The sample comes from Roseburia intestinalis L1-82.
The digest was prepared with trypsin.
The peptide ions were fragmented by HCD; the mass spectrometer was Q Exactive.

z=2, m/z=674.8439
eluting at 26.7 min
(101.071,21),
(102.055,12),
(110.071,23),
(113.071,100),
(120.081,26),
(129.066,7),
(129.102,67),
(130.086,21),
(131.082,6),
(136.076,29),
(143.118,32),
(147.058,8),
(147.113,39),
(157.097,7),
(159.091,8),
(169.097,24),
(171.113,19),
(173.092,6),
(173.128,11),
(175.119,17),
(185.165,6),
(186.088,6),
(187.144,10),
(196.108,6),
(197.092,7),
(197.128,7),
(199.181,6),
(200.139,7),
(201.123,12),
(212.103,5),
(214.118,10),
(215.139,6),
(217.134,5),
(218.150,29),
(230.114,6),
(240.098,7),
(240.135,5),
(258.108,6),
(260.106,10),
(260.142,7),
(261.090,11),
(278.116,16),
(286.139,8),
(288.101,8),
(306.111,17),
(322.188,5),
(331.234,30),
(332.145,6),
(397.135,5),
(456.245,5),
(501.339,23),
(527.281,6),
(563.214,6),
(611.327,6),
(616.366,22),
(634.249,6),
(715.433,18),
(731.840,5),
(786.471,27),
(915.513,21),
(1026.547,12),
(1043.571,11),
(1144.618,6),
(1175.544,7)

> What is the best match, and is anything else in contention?
(cam)-M(ox)TQEAVDGILAK
Reliability: 90%

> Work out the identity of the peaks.
101.071 [immonium Q] | 102.055 [immonium E] | 129.102 [y1-H2O+] | 130.086 [y1-NH3+] | 147.113 [y1+] | 200.139 [y2-H2O+] | 201.123 [y2-NH3+] | 218.150 [y2+] | 278.116 [a2+] | 286.139 [int. AVD] | 288.101 [b2-H2O+] | 306.111 [b2+] | 331.234 [y3+] | 501.339 [y5+] | 563.214 [b4+] | 616.366 [y6+] | 634.249 [b5+] | 715.433 [y7+] | 786.471 [y8+] | 915.513 [y9+] | 1026.547 [y10-NH3+] | 1043.571 [y10+] | 1144.618 [y11+]